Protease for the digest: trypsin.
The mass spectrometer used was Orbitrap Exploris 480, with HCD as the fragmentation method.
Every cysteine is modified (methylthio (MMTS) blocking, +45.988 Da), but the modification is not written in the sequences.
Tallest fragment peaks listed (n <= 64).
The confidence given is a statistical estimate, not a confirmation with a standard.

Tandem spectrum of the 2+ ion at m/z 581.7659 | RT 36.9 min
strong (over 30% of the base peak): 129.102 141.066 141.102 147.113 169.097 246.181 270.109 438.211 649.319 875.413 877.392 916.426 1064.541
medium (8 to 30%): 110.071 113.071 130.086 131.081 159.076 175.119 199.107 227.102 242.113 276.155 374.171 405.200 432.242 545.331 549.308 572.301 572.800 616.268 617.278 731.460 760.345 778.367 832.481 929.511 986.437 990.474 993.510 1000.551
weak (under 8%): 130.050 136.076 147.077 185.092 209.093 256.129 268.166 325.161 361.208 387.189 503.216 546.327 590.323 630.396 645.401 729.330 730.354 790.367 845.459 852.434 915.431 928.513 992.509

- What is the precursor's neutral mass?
  1161.517 Da, which is the difference m/z − 1.00728 multiplied by 2.

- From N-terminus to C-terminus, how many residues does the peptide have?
  10 residues long.

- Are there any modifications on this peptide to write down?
  No.

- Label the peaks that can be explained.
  {"y1 +K": 147.113, "y2 +E": 276.155, "y3 +E": 405.200, "y5 +PF": 649.319, "y5²⁺": 325.161, "y6 +E": 778.367, "y7 +P": 875.413, "y7²⁺": 438.211, "b2 +GT": 159.076, "y1-H2O": 129.102, "y1-NH3": 130.086, "y3-H2O": 387.189, "y6-H2O": 760.345, "y8-H2O": 986.437, "b2-H2O": 141.066, "b3-H2O": 270.109, "a2": 131.081, "int EP-CO": 199.107, "int EP-H2O": 209.093, "int EP": 227.102, "int EPF": 374.171, "int EPFE": 503.216}

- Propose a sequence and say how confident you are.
  GTEPEPFEEK [near certain]

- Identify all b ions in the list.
  b2.